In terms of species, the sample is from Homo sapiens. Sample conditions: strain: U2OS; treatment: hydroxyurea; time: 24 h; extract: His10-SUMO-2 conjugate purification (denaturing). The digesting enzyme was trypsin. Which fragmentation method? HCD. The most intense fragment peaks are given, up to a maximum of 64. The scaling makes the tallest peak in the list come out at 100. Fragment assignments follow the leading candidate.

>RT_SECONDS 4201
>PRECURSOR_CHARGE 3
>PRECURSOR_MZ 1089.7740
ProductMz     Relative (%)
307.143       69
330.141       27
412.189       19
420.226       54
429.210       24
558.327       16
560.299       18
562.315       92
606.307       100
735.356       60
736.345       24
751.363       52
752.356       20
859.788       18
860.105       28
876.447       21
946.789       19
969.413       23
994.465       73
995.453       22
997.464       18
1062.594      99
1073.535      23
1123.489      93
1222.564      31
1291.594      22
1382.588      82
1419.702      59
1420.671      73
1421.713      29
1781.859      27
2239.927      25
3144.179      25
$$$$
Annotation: 307.14 -> y2 +C(cam)K, 420.23 -> y3 +L, 606.31 -> y4 +W, 735.36 -> y5 +E, 994.47 -> y7 +C(cam)V, 1123.49 -> y8 +E, 1222.56 -> y9 +V, 1382.59 -> y10 +C(cam), 330.14 -> b3 +SNQ, 429.21 -> b4 +V, 412.19 -> b4-NH3
Potential peptides:
1) SNQVC(cam)TSC(cam)EDNAEANGFC(cam)VEC(cam)VEWLC(cam)K as its M+1 isotope [0.85]
2) something else [0.15]
PTMs: carbamidomethylation on C5, carbamidomethylation on C8, carbamidomethylation on C18, carbamidomethylation on C21 and carbamidomethylation on C26 | Molecular formula: C131H200N38O50S5 | Explained intensity: 46% | Backbone bonds with an ion: 10 of 26 | From protein: Transcription intermediary factor 1-alpha (TRIM24, O15164) | Species: Homo sapiens | Observed mass: 3266.300 Da (M+1 peak)